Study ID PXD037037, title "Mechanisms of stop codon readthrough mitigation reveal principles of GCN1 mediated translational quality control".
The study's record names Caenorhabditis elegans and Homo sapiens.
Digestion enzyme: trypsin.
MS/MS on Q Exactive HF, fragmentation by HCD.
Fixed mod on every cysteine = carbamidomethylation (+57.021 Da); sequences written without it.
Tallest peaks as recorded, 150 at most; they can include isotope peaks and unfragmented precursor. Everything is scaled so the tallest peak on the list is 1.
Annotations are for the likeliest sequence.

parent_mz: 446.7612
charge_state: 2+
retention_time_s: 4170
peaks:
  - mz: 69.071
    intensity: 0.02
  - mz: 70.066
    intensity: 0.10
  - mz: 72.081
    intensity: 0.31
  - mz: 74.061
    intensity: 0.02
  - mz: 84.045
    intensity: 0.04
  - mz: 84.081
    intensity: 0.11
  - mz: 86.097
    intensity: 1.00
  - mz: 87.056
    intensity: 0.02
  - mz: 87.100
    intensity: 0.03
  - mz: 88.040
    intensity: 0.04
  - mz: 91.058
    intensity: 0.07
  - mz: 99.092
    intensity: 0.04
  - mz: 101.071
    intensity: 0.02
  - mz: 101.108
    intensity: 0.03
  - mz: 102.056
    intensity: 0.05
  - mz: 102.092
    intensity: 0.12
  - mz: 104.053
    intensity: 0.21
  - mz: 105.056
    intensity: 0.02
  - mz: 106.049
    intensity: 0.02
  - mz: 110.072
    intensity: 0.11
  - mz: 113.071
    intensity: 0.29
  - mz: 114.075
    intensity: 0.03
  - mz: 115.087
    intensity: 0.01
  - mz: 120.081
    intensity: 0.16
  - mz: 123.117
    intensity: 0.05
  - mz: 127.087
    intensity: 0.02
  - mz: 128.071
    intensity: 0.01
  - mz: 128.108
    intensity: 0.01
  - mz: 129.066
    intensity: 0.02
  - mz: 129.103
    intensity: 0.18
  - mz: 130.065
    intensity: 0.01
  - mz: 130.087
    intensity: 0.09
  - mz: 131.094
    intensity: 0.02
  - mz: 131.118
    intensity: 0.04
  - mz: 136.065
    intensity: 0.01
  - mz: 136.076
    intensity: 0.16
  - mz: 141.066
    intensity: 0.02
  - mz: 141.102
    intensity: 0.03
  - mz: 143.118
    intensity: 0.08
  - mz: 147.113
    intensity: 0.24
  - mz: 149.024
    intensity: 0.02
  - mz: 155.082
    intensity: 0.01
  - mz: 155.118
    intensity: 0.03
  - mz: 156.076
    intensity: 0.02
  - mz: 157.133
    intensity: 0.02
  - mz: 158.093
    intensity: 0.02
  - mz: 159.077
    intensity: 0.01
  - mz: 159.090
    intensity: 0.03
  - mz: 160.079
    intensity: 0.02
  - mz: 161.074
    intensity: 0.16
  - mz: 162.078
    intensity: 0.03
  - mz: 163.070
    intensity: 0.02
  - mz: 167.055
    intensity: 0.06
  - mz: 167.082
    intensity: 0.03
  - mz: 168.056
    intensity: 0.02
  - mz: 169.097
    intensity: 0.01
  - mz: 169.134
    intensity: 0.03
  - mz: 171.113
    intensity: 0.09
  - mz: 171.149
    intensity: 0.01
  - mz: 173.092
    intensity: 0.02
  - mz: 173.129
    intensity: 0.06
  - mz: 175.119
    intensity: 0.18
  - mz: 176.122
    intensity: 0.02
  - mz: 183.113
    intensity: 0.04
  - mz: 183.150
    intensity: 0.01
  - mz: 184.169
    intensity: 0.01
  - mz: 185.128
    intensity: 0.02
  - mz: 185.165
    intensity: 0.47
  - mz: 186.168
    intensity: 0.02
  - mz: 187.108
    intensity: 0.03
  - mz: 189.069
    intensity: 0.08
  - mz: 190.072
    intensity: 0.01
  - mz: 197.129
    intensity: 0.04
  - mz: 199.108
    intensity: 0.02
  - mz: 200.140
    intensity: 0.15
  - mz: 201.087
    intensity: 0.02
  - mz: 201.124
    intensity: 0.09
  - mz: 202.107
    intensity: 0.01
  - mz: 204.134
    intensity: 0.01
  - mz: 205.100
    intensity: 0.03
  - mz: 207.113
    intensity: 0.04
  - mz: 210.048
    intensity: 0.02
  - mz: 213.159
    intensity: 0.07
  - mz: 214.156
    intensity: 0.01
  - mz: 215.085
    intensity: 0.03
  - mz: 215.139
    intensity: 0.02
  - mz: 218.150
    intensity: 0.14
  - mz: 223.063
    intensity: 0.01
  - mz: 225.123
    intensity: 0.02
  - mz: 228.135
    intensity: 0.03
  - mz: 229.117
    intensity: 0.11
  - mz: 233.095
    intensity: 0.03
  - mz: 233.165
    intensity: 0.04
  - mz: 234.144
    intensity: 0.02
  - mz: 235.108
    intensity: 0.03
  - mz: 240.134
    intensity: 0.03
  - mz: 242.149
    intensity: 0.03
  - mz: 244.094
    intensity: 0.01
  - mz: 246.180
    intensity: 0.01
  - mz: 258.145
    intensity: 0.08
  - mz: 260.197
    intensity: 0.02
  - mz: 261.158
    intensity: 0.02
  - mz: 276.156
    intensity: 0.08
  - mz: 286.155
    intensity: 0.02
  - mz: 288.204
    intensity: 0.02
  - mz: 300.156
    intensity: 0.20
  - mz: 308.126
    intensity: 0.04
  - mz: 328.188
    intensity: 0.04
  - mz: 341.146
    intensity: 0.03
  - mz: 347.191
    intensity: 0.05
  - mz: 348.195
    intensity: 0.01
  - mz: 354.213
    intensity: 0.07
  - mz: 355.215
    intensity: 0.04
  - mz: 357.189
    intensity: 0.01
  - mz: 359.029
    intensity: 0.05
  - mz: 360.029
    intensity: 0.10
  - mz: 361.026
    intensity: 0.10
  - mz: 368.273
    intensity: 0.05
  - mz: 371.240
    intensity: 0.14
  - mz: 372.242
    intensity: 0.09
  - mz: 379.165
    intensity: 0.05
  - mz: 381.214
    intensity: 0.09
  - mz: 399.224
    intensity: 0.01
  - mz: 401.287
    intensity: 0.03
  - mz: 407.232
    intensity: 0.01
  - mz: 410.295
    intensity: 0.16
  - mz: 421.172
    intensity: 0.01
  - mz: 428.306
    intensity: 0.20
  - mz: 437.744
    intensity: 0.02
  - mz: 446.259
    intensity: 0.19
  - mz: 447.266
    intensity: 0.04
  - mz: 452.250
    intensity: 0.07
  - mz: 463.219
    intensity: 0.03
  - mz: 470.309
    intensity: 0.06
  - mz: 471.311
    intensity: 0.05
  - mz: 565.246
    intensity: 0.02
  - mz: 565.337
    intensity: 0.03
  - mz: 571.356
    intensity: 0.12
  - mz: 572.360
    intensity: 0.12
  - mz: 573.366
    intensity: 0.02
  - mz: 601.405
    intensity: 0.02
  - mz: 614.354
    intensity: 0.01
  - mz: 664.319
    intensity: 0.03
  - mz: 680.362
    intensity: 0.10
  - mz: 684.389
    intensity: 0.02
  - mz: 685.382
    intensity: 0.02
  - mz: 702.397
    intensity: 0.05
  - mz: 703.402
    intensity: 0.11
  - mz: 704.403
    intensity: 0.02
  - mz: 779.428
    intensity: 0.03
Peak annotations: 147.113 is y1 +K, 218.150 is y2 +A, 381.214 is y3 +Y, 452.250 is y4 +A, 565.337 is y5 +I, 680.362 is y6 +D, 779.428 is y7 +V, 213.159 is b2 +LV, 328.188 is b3 +D, 129.103 is y1-18, 130.087 is y1-17, 200.140 is y2-18, 201.124 is y2-17, 185.165 is a2, 300.156 is DIA internal, 348.195 is IAY internal, 399.224 is VDIA internal, 463.219 is DIAY internal, 72.081 is immonium V, 84.081 is immonium K-17, 86.097 is immonium L/I, 88.040 is immonium D, 101.108 is immonium K, 136.076 is immonium Y, 87.100 is immonium L/I iso1, 186.168 is a2 iso1
Best match: LVDIAYAK
Probability: 0.99
Formula: C42H69N9O12
Theoretical neutral mass: 891.5066 Da
Matched intensity: 39%
Backbone bonds with an ion: 7 of 7
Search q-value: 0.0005
Protein match: DnaJ homolog subfamily C member 2 (dnj-11, Q94216)
Residues: 279-286
Measured neutral mass: 891.508 Da
Looks chimeric with: GMMTVPVR (2+), giving 175.119 is y1, 189.069 is b2, 371.240 is y3, 470.309 is y4, 571.356 is y5, 702.397 is y6